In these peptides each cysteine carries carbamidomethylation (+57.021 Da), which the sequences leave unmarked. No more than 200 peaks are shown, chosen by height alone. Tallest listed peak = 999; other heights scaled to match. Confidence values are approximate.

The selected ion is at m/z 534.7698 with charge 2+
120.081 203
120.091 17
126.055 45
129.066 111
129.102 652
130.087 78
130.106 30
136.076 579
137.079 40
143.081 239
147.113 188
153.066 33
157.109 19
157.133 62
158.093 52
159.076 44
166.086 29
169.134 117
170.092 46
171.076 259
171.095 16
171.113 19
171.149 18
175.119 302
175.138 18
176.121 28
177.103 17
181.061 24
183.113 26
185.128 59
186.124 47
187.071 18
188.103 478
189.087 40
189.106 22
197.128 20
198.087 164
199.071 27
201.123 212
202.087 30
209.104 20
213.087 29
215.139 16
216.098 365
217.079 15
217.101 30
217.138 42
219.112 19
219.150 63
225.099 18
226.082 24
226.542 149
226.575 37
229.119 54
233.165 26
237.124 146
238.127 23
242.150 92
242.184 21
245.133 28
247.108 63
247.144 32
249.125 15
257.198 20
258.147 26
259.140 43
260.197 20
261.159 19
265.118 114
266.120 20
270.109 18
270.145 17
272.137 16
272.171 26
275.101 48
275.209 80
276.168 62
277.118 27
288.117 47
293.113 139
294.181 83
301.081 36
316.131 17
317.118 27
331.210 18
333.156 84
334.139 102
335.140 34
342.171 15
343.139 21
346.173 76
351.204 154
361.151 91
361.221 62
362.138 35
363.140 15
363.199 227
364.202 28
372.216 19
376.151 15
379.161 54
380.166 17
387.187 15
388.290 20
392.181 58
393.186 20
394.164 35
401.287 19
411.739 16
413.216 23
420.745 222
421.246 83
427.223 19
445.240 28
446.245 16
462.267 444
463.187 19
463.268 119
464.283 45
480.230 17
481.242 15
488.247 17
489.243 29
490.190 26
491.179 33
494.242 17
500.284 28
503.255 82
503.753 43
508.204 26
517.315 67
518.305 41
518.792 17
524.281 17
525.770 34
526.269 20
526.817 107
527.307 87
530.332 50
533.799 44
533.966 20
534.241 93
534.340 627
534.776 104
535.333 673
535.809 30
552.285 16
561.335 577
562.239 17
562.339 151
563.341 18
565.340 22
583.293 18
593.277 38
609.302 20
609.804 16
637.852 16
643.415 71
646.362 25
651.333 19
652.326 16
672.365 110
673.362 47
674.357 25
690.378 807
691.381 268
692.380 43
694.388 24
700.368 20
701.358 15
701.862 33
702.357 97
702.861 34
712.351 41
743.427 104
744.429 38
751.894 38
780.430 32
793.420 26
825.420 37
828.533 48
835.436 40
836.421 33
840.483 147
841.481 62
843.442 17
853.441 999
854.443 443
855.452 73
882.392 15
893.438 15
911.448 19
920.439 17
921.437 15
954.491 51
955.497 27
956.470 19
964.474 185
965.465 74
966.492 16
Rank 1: NTYEVVSTR
Estimated confidence: secure
Alternative assignments: -
Modified residues: none
Error: +0.3 ppm
Protein's organism: Fervidobacterium pennivorans
Neutral mass: 1067.525 Da
Order taken from the database: none
Annotation: y7+ = 853.441; y6+ = 690.378; immonium Y = 136.076; y5+ = 561.335; a2+ = 188.103; y4+ = 462.267; y7+ isotope = 854.443; b2+ = 216.098; y1+ = 175.119; y6+ isotope = 691.381; int. ST-H2O = 171.076; y3+ = 363.199; int. EV-CO = 201.123; b2-H2O+ = 198.087; y5+ isotope = 562.339; int. TY-CO = 237.124; int. YE = 293.113; y4+ isotope = 463.268; int. TY = 265.118; y6-H2O+ = 672.365; b3-H2O+ = 361.151; y3-NH3+ = 346.173; y7+ 2nd isotope = 855.452; int. TY-H2O = 247.108; y2+ = 276.168; int. YEV = 392.181; int. EV = 229.119; b3+ = 379.161; y1-NH3+ = 158.093; y8+ = 954.491; int. YE-H2O = 275.101; y6-H2O+ isotope = 673.362; y6+ 2nd isotope = 692.380; y2-NH3+ = 259.140; int. ST = 189.087; immonium Y isotope = 137.079; y7-H2O+ = 835.436; int. TYE = 394.164; b3-NH3+ = 362.138; precursor-H2O++ = 525.770; y7-NH3+ = 836.421; b4-NH3+ = 491.179; b2+ isotope = 217.101; y1+ isotope = 176.121; y3+ isotope = 364.202; y4-NH3+ = 445.240; y8+ isotope = 955.497; b2-NH3+ = 199.071; b4+ = 508.204; b4-H2O+ = 490.190; int. TY-CO isotope = 238.127; a2+ isotope = 189.106; int. YEV isotope = 393.186; int. TY isotope = 266.120; precursor-H2O++ isotope = 526.269; y7++ = 427.223; y1-H2O+ = 157.109; y5+ 2nd isotope = 563.341; b3+ isotope = 380.166; y4-NH3+ isotope = 446.245; b3-NH3+ isotope = 363.140; int. TYE-H2O = 376.151

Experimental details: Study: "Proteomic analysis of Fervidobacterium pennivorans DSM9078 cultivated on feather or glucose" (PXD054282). The analysed material came from Fervidobacterium pennivorans DSM 9078. Protease used: trypsin. Spectrometer: Orbitrap Exploris 480.